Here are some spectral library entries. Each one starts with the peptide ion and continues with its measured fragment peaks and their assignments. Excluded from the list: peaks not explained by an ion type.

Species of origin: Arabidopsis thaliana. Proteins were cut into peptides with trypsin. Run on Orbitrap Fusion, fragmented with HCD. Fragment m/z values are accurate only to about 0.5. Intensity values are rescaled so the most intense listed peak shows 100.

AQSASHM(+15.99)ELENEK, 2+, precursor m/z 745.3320
200.28|14% [b2] 269.13|26% [b3-H2O] 276.10|11% [y2] 287.21|20% [b3] 373.26|22% [y3-NH3] 390.16|33% [y3]
427.22|11% [b5-H2O] 519.32|30% [y4] 554.35|20% [a6] 566.88|18% [y9++] 582.29|22% [b6] 632.36|25% [y5]
646.13|100% [y11++] 736.35|32% [prec-H2O++] 761.54|16% [y6] 908.48|26% [y7] 971.56|21% [b9] 1100.67|21% [b10]
1132.77|21% [y9] 1133.59|12% [y9 M+1] 1290.88|14% [y11]
ID confidence: almost certain, 99%

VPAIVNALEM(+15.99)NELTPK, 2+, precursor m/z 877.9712
226.18|24% [y2-H2O] 244.24|78% [y2] 268.25|67% [b3] 345.32|28% [y3] 353.24|59% [a4] 381.30|100% [b4]
382.38|14% [b4 M+1] 440.33|15% [y4-H2O] 452.35|12% [a5] 458.41|12% [y4] 480.42|30% [b5] 566.49|14% [a6]
581.38|12% [y10++] 594.42|19% [b6] 665.42|21% [b7] 701.52|16% [y6] 778.61|14% [b8] 848.50|12% [y7]
1090.84|18% [y9] 1161.73|21% [y10] 1275.82|30% [y11] 1374.98|26% [y12] 1375.81|23% [y12 M+1]
ID confidence: almost certain, 99%

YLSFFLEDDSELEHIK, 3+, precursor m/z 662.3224
249.15|100% [a2] 260.19|16% [y2] 277.18|29% [b2] 320.49|7% [y5++] 346.27|9% [b3-H2O] 364.20|15% [b3]
397.33|17% [y3] 428.53|7% [y7++] 526.40|12% [y4] 607.82|11% [y10++] 639.53|21% [y5] 737.90|15% [y12++]
743.56|7% [a6] 768.51|13% [y6] 811.77|9% [y13++] 855.05|9% [y14++] 970.70|14% [y8] 1068.65|16% [y9-NH3]
1069.59|7% [y9-NH3 M+1] 1085.74|47% [y9] 1086.77|32% [y9 M+1] 1197.71|8% [y10-NH3] 1214.71|35% [y10] 1215.90|32% [y10 M+1]
1327.79|27% [y11]
ID confidence: almost certain, 99%